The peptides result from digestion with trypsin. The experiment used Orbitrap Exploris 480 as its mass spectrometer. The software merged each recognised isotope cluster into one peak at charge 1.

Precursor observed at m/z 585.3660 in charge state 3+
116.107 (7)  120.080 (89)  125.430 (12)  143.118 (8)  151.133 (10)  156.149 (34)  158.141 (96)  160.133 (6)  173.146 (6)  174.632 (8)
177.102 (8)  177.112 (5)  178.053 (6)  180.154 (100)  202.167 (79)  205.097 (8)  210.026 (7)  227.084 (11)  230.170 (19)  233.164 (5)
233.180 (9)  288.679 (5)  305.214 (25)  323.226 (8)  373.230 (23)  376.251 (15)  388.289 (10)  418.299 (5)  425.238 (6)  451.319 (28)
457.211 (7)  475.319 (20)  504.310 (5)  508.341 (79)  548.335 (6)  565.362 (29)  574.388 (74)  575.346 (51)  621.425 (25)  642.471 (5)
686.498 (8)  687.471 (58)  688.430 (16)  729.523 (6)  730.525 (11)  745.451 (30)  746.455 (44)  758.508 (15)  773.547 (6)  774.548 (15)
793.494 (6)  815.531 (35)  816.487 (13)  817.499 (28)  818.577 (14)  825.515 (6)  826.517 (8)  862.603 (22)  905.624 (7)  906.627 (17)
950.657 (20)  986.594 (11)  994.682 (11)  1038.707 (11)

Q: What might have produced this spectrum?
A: [+304.2071]-AQALGAIGFIGK[+304.2071] (99%)

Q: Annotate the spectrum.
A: 120.080 = Imm-F, 305.214 = whole tag, 376.251 = b1, 451.319 = y1, 504.310 = b2, 508.341 = y2, 575.346 = b3, 621.425 = y3, 688.430 = b4, 745.451 = b5, 816.487 = b6, 825.515 = y5, 986.594 = b8

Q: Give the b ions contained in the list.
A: b1, b2, b3, b4, b5, b6 and b8.

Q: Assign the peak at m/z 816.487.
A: You are looking at b6 at m/z 816.487, which corresponds to the first 6 residues (AQALGA), charge 1+.

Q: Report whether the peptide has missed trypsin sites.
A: None were missed.

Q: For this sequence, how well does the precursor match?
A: A theoretical m/z of 585.3655 puts the error at +0.8 ppm.